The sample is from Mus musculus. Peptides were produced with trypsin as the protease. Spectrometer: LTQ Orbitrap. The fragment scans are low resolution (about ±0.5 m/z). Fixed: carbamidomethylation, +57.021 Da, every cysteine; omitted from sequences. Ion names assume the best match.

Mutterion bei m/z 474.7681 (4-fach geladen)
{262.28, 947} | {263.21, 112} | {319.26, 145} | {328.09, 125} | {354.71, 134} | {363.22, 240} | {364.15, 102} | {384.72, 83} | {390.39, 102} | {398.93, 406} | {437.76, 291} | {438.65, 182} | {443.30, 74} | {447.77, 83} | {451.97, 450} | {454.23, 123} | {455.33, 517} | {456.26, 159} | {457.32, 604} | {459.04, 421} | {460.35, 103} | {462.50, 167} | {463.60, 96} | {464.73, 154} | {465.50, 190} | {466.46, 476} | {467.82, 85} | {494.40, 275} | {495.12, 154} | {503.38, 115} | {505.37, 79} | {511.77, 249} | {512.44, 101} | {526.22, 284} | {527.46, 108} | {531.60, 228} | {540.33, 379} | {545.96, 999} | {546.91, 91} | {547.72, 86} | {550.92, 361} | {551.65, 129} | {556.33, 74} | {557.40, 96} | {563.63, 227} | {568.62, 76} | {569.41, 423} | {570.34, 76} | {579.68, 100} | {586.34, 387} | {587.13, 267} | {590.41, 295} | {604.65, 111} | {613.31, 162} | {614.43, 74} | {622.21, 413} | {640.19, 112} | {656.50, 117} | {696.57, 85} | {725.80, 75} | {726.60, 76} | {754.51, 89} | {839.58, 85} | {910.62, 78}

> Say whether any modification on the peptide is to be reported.
Yes, report oxidation on M3.

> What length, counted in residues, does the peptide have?
Peptide length = 17 residues.

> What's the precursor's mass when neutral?
Neutral mass: 1895.043 Da; formula: (m/z − 1.00728) × 4.

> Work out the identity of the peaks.
y2 +SR: 262.28
y4 +KD: 505.37
y8(2+): 437.76
y9(2+) +L: 494.40
y10(2+) +L: 550.92
y11(2+) +A: 586.34
y12(2+) +A: 622.21
y14(2+) +HQ: 754.51
b4: 526.22
b6(2+) +QA: 363.22
b7(2+) +A: 398.93
b8(2+) +L: 455.33
b9(2+) +L: 511.77
b10(2+) +G: 540.33
b11(2+) +Q: 604.65
b12(2+) +A: 640.19
b13(2+) +L: 696.57
b15(3+) +KD: 545.96

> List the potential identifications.
KLM(+15.99)HQAALLGQALKDSR
Confidence: 99%

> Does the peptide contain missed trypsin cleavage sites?
After K1 and K14; 2 in total.